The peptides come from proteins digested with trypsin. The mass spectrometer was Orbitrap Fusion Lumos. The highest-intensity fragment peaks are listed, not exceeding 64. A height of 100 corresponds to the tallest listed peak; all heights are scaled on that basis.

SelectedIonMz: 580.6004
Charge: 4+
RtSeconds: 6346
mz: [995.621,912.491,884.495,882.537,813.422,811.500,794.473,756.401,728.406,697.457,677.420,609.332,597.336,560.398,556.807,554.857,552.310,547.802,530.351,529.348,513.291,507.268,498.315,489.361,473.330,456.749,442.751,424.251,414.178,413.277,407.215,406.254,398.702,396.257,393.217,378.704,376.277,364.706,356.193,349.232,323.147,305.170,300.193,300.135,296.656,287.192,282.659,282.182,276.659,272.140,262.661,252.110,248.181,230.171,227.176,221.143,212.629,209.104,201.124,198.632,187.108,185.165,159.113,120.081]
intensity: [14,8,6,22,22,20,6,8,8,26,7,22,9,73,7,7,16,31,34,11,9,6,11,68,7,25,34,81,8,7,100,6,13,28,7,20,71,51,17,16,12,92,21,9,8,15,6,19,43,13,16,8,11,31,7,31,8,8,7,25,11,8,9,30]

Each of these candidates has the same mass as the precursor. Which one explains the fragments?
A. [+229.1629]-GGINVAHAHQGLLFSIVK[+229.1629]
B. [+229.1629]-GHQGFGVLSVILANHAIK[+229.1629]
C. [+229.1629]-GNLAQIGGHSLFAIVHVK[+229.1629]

Result: B, [+229.1629]-GHQGFGVLSVILANHAIK[+229.1629].

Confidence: secure, 99%
Fragment annotation:
- b6++, 407.215
- b4++, 305.170
- b2, 424.251
- y3, 560.398
- y1, 376.277
- y2, 489.361
- b3++, 276.659
- b9-H2O++, 547.802
- intact tag, 230.171
- imm. F, 120.081
- a2, 396.257
- y4, 697.457
- b7++, 456.749
- b4, 609.332
- y6, 882.537
- b6, 813.422
- internal VLS, 300.193
- b5++, 378.704
- y5, 811.500
- internal VLS-H2O, 282.182
- y4++, 349.232
- b3, 552.310
- b1, 287.192
- y7, 995.621
- b6-NH3++, 398.702
- internal HQG, 323.147
- y7++, 498.315
- internal SV, 187.108
- b10-H2O++, 597.336
- internal SV-CO, 159.113
- b8++, 513.291
- b5, 756.401
- a5, 728.406
- b2++, 212.629
- b4-NH3++, 296.656
- b7, 912.491
- internal HA, 209.104
- internal NH, 252.110
- internal LS, 201.124
- b9++, 556.807
- internal LSVI, 413.277
- y8++, 554.857
- internal IL, 227.176
- y5-NH3, 794.473
- y5++, 406.254
- a7, 884.495